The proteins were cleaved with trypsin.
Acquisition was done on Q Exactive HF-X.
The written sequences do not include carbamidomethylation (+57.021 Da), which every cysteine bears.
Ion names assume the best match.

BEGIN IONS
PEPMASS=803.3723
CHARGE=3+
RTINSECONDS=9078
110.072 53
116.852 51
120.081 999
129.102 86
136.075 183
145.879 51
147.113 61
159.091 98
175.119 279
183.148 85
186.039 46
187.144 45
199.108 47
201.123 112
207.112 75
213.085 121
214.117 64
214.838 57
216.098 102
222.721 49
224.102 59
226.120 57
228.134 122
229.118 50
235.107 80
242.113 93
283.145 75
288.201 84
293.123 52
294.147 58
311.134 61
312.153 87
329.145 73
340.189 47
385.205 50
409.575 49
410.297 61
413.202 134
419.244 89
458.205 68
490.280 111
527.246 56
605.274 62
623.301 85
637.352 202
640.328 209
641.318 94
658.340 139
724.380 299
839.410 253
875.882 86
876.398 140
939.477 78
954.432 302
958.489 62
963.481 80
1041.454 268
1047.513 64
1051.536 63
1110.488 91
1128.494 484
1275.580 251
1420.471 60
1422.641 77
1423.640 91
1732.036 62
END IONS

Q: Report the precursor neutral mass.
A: Neutral mass: 2407.095 Da; formula: (m/z − 1.00728) × 3.

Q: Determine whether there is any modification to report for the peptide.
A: No, none to report.

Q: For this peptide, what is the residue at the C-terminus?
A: R, arginine.

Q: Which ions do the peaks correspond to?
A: 120.081: imm F | 175.119: y(1)+ | 201.123: internal TV | 207.112: internal SF-CO | 213.085: b(2)-H2O+ | 216.098: internal TN | 224.102: internal PGS-H2O | 228.134: internal NL | 235.107: internal SF | 242.113: internal PGS | 288.201: y(2)+ | 312.153: b(3)-H2O+ | 329.145: internal PGSS | 413.202: b(4)-H2O+ | 419.244: y(3)+ | 490.280: y(4)+ | 527.246: b(5)-H2O+ | 637.352: y(5)+ | 640.328: b(6)-H2O+ | 641.318: b(6)-NH3+ | 658.340: b(6)+ | 724.380: y(6)+ | 839.410: y(7)+ | 875.882: y(16)++ | 954.432: y(8)+ | 1041.454: y(9)+ | 1110.488: y(10)-H2O+ | 1128.494: y(10)+ | 1275.580: y(11)+ | 1422.641: y(12)+ | 1423.640: y(12)+ iso1

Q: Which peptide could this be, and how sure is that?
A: ETVTNLPGSSFFSSDDSFAMIR, probability 99%

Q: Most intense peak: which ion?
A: The annotation at m/z 120.081 is imm F, which stands for the immonium ion of phenylalanine.

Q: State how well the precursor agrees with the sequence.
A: The m/z should be 803.3740 in theory, so the error is -2.1 ppm.

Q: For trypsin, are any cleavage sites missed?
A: None present.

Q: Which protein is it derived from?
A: Uncharacterized protein (DPMN_089938, A0A9D4KX91, Dreissena polymorpha), residues 134 to 155.